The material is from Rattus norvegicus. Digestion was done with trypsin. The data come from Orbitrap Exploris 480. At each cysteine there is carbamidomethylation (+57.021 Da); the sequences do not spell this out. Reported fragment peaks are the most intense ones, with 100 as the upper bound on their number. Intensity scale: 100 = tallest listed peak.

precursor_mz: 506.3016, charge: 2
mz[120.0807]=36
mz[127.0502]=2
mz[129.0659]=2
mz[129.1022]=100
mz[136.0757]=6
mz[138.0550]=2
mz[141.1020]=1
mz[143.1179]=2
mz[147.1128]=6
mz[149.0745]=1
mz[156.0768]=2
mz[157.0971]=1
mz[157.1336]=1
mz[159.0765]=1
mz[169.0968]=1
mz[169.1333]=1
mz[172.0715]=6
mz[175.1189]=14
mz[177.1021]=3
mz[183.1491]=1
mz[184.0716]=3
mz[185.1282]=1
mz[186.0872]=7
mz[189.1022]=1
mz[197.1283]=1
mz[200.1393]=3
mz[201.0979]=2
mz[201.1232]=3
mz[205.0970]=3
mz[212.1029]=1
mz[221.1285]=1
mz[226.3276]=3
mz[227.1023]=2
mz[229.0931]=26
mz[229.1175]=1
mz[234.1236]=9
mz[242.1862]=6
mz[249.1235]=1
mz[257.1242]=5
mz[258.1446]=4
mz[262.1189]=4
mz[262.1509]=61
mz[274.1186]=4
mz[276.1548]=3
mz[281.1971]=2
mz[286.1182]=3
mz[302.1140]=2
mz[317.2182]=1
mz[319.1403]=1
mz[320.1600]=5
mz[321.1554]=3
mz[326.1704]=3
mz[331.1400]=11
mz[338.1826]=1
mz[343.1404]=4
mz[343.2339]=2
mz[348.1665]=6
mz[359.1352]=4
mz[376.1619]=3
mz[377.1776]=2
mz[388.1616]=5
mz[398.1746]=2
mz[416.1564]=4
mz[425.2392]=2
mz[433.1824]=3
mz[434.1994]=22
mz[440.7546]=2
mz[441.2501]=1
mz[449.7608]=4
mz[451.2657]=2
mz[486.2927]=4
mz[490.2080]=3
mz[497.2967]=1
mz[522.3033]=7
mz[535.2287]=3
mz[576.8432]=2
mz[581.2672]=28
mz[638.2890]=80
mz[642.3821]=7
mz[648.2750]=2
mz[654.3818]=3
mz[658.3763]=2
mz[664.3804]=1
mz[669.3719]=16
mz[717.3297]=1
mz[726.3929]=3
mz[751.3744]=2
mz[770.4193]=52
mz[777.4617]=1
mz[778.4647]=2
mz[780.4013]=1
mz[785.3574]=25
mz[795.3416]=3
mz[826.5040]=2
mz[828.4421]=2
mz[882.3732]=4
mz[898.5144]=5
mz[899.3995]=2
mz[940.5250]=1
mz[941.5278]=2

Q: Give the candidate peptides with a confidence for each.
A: IKTFAIYR (0.99)

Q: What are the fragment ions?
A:
- 120.0807: imm(F)
- 136.0757: imm(Y)
- 175.1189: y1
- 242.1862: b2
- 320.1600: TFA internal
- 321.1554: y2-NH3
- 338.1826: y2
- 343.2339: b3
- 440.7546: y7-H2O++
- 441.2501: y7-NH3++
- 449.7608: y7++
- 451.2657: y3
- 497.2967: prec-H2O++
- 522.3033: y4
- 669.3719: y5
- 770.4193: y6
- 898.5144: y7
Likely also present: GGNFGFGDSR, charge 2, m/z 507.23; its peaks: b3 229.0931, y2 262.1509, b4 376.1619, y3 377.1776, b5 433.1824, y4 434.1994, y5 581.2672, y6 638.2890, y7 785.3574, y8 899.3995